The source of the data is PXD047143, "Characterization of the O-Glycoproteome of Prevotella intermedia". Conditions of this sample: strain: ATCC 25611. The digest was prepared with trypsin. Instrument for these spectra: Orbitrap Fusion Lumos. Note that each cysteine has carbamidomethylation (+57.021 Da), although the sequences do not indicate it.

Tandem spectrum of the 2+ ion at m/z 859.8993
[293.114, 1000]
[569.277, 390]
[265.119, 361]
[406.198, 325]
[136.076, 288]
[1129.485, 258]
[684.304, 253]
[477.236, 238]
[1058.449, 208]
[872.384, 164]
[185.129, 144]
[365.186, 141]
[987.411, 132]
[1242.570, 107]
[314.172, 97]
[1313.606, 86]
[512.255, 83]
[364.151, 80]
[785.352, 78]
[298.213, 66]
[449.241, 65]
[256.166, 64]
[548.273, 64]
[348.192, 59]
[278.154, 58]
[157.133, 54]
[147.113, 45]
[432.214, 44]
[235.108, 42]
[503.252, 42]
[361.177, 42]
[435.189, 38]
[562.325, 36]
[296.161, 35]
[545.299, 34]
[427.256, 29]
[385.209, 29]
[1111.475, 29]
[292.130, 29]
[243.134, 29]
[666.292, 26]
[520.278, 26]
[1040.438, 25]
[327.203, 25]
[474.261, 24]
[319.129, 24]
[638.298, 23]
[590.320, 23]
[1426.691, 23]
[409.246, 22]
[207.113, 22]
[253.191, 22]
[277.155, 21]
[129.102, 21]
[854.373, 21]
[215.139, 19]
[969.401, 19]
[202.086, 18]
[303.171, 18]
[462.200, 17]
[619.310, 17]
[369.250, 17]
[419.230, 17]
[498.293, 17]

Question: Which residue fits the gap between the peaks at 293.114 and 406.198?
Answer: The distance between the peaks is 113.084, which fits the residue mass of leucine or isoleucine (L/I), 113.084.

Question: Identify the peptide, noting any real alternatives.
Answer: YEIALAADSTN[Deamidated]GFSMK (confidence 0.99)

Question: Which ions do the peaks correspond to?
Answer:
  147.113 y1
  278.154 y2
  365.186 y3
  512.255 y4
  569.277 y5
  684.304 y6
  785.352 y7
  872.384 y8
  987.411 y9
  1058.449 y10
  1129.485 y11
  1242.570 y12
  1313.606 y13
  1426.691 y14
  293.114 b2
  406.198 b3
  477.236 b4
  590.320 b5
  129.102 y1-H2O
  666.292 y6-H2O
  854.373 y8-H2O
  969.401 y9-H2O
  1040.438 y10-H2O
  1111.475 y11-H2O
  265.119 a2
  449.241 a4
  562.325 a5
  157.133 int IA-CO
  185.129 int IA
  207.113 int FS-CO
  215.139 int EI-CO
  235.108 int FS
  243.134 int EI
  256.166 int ALA
  292.130 int GFS
  296.161 int EIA-H2O
  298.213 int IAL
  314.172 int EIA
  327.203 int ALAA
  369.250 int IALA
  427.256 int EIAL
  136.076 Imm-Y

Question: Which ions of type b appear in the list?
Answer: b2, b3, b4 and b5.

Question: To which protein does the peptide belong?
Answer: Copper resistance protein NlpE (CTI18_00645, A0A2G8I944), residues 58 to 73; the same sequence is also encoded elsewhere (other genes: 5).

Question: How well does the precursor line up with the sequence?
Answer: Expected m/z 859.9007; deviation -1.7 ppm.

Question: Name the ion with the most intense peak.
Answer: m/z 293.114: b2, the first 2 residues (YE), charge 1+.